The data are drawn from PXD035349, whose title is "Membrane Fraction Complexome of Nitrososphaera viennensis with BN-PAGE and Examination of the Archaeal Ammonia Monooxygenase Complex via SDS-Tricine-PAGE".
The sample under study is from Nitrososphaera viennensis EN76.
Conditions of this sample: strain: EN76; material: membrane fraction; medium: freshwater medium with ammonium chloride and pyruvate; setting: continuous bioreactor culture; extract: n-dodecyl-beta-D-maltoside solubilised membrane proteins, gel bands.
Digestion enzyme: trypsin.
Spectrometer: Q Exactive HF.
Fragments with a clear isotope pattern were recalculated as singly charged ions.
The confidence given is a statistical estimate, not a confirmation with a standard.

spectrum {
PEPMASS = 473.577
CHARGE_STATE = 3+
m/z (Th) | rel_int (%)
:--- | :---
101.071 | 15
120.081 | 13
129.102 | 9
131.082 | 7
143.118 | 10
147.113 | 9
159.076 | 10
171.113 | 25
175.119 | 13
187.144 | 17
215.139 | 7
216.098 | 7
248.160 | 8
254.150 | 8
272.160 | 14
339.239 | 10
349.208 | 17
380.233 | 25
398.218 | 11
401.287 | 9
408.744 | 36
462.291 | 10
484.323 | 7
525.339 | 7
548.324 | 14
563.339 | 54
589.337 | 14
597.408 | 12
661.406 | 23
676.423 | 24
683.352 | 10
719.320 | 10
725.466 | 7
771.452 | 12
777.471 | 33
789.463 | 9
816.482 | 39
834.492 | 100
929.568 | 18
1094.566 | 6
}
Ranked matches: {"FIHIGDM[Oxidation]PVM[Oxidation]VK": "strong, 90%"}
PTMs: oxidation on M7 and oxidation on M10
Chemical formula: C64H103N15O17S2
Calculated monoisotopic mass: 1417.7098 Da
Bond coverage: 4 of 11
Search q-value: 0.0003
Protein: DNA-directed RNA polymerase subunit beta (rpoB, A0A060HG39)
Organism: Nitrososphaera viennensis
Measured neutral mass: 1417.709 Da
Order not fixed by the main ion series: F1-H3, I4-D6, P8-V11
Matched peaks: 120.081 (imm F), 129.102 (y1-H2O), 147.113 (y1), 398.218 (b3), 525.339 (y5-CH4SO), 589.337 (y5), 683.352 (b6), 1094.566 (y10-CH4SO)